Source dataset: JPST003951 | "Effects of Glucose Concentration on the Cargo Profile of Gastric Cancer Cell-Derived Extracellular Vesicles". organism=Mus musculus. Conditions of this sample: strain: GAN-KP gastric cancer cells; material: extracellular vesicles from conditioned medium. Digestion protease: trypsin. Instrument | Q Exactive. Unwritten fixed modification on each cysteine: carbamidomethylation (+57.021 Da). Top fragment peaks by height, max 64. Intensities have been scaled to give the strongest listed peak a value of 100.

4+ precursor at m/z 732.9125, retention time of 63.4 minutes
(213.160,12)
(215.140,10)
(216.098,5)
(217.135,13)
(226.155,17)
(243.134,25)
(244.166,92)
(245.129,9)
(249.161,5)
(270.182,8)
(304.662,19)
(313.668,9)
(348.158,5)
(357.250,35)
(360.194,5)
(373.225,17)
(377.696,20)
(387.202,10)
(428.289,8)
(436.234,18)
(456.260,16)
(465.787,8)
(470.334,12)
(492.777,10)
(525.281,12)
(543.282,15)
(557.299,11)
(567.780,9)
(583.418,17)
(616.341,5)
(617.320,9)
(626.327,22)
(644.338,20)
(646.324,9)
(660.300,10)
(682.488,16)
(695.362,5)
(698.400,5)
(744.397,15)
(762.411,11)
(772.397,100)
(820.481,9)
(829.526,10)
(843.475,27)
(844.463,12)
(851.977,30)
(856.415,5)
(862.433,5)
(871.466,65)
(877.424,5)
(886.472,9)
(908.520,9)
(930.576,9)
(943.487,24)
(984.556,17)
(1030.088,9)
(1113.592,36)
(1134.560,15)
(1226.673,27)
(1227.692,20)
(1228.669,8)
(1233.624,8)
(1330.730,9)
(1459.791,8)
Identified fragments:
213.160 int VL
215.140 int IT
217.135 int PF-CO
226.155 y2-H2O+
243.134 int LE
244.166 y2+
245.129 int PF
313.668 b6-H2O++
348.158 int TM(+15.99)V
357.250 y3+
360.194 int M(+15.99)VL
373.225 int PFK
377.696 b7-H2O++
436.234 b8++
456.260 b4+
465.787 y8++
470.334 y4+
492.777 b9++
525.281 b5-H2O+
557.299 b10++
583.418 y5+
616.341 a6+
626.327 b6-H2O+
644.338 b6+
660.300 int PFKGDD
682.488 y6+
744.397 a7+
772.397 b7+
829.526 y7+
843.475 a8+
851.977 y15++
871.466 b8+
908.520 y16++
930.576 y8+
943.487 b17++
984.556 b9+
1113.592 b10+
1226.673 b11+
1228.669 y22-NH3++
1330.730 y12+
Leading candidate: RVAESTQVLELPFKGDDITM(+15.99)VLILPK
Match confidence: 99%
Modified residues: oxidation on M20 | Precursor error: +5.7 ppm | Matched intensity: 79% | Bond coverage: 16 of 25 | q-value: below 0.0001 | Organism: Bos taurus | Neutral mass: 2927.621 Da